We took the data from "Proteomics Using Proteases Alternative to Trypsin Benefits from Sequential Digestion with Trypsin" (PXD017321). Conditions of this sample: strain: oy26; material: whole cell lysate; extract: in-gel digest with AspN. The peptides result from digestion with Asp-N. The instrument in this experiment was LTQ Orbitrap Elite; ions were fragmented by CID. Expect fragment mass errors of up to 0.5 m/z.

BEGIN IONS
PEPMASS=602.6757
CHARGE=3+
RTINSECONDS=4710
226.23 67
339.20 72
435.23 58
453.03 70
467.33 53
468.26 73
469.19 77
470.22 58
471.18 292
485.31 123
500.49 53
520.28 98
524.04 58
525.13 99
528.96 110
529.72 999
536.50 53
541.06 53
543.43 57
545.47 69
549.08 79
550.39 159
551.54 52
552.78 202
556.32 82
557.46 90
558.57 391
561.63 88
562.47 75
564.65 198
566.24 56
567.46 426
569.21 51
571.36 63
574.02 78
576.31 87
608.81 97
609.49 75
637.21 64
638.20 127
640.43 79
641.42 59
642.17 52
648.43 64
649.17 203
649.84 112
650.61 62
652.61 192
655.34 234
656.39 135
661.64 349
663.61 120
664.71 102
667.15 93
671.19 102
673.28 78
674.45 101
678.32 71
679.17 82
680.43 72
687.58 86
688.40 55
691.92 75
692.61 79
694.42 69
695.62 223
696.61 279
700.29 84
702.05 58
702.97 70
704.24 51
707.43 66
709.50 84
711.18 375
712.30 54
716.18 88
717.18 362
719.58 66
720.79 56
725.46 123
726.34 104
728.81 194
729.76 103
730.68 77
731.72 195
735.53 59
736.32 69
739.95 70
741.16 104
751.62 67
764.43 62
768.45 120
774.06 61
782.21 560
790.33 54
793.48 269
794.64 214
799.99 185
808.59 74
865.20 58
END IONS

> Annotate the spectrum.
- 655.34: y6
- 768.45: y7
- 556.32: y10(2+)
- 661.64: y12(2+)
- 725.46: y13(2+)
- 782.21: y14(2+)
- 485.31: b4
- 695.62: b6
- 808.59: b7
- 576.31: b10(2+)
- 567.46: b10-H2O(2+)

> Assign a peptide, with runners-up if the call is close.
DKLQPLLETIGKHNLS (prob. 99%)

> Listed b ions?
b4, b6, b7 and b10.

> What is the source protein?
Uncharacterized protein C663.15c (SPCC663.15c, O74521), residues 74 to 89.

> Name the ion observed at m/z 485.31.
mz=485.31; ion=b4; description=the first 4 residues (DKLQ), charge 1+